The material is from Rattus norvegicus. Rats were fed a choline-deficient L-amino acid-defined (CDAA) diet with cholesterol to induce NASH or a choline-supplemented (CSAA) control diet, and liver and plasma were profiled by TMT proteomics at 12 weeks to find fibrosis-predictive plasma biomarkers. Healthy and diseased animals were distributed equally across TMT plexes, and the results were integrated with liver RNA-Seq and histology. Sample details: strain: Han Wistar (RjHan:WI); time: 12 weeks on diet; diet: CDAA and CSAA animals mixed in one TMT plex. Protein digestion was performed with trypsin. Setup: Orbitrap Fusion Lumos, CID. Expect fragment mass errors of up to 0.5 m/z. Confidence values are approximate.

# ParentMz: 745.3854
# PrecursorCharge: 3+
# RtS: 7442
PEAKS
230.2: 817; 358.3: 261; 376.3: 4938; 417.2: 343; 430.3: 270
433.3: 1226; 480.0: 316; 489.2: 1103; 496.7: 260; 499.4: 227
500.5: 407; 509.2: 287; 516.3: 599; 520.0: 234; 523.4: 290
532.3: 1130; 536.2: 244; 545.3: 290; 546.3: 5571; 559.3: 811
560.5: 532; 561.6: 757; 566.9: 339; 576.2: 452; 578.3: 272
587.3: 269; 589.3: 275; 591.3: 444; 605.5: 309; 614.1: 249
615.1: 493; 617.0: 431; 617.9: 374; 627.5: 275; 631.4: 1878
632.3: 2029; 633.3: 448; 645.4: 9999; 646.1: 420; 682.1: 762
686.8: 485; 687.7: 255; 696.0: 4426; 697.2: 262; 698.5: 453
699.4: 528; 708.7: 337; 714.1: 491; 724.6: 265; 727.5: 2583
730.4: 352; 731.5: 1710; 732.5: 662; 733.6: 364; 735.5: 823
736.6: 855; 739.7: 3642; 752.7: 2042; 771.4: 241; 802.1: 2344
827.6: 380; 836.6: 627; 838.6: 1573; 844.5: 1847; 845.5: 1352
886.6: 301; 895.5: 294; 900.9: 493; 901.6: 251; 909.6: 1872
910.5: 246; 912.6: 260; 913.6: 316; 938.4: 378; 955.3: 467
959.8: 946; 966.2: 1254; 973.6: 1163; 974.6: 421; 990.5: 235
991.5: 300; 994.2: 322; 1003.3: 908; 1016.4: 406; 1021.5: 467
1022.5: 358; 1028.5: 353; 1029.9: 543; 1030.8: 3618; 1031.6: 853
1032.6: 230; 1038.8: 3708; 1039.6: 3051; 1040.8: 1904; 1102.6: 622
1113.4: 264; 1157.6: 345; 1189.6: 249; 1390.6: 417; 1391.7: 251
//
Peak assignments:
417.2,y3
545.3,y4
632.3,y5
731.5,y6
973.6,y8
1102.6,y9
1189.6,y10
838.6,y14(2+)
959.8,y16(2+)
430.3,b2
559.3,b3
566.9,b8(2+)
631.4,b9(2+)
752.7,b11(2+)
802.1,b12(2+)
909.6,b14(2+)
966.2,b15(2+)
1030.8,b16(2+)
1028.5,b7-NH3
696.0,y12(2+) or b10(2+)
844.5,y7 or b5
739.7,p-H2O(3+)
633.3,y5 isotope
732.5,y6 isotope
974.6,y8 isotope
Candidate sequences:
* (tmt)-SLERENSSEELVSQLER [almost certain]
Precursor mass error: -2.0 ppm
Matched intensity: 36%
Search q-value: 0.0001
Protein: ATP-binding cassette sub-family C member 6 (Abcc6, O88269)
Protein positions: 244-260
Measured neutral mass: 2233.134 Da